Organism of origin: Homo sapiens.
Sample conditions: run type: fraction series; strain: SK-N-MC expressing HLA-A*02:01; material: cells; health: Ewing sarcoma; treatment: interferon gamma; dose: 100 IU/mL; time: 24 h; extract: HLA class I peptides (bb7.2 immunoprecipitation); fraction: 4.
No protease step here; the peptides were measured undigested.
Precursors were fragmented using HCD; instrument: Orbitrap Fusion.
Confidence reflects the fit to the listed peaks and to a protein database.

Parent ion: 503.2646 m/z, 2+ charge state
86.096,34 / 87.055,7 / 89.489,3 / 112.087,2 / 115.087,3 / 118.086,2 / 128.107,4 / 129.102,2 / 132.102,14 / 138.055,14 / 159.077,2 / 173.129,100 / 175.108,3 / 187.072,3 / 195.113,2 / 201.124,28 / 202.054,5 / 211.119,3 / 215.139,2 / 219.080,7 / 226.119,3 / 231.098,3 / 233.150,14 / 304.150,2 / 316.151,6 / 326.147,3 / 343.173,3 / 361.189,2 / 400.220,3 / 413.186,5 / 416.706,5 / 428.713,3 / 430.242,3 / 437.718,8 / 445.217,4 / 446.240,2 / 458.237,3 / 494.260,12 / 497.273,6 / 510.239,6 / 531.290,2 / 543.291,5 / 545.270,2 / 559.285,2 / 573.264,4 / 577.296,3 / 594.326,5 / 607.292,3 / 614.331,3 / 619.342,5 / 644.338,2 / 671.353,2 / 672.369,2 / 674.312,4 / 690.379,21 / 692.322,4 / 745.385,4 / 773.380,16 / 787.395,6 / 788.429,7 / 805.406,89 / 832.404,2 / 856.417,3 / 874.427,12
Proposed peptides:
1. SLDARTETL [99%]
PTMs: none; Calculated monoisotopic mass: 1004.5138 Da; Cleavages seen: 7 of 8; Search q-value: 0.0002; From protein: NELL2-interacting cell ontogeny regulator 1 (NICOL1, Q5BLP8); Observed mass: 1004.515 Da; Order not fixed by the main ion series: S1-L2
What each peak is:
* 132.102 = y1
* 233.150 = y2
* 619.342 = y5
* 690.379 = y6
* 805.406 = y7
* 201.124 = b2
* 316.151 = b3
* 543.291 = b5
* 644.338 = b6
* 773.380 = b7
* 874.427 = b8
* 437.718 = b8^2
* 215.139 = y2-H2O
* 672.369 = y6-H2O
* 787.395 = y7-H2O
* 856.417 = b8-H2O
* 428.713 = b8-H2O^2
* 173.129 = a2
* 745.385 = a7
* 494.260 = parent-H2O^2
* 159.077 = DA-CO internal
* 187.072 = DA internal
* 231.098 = TE internal
* 343.173 = DAR internal
* 458.237 = ARTE internal
* 86.096 = imm L/I
* 112.087 = imm R-NH3
Likely interfering peptide: AM(ox)PPPPPQGV (2+, m/z 503.76): y1 118.086, y2 175.108, b2 219.080, y4 400.220, b4 413.186, y5 497.273, b5 510.239, y6 594.326, b6 607.292, y8 788.429, b8 832.404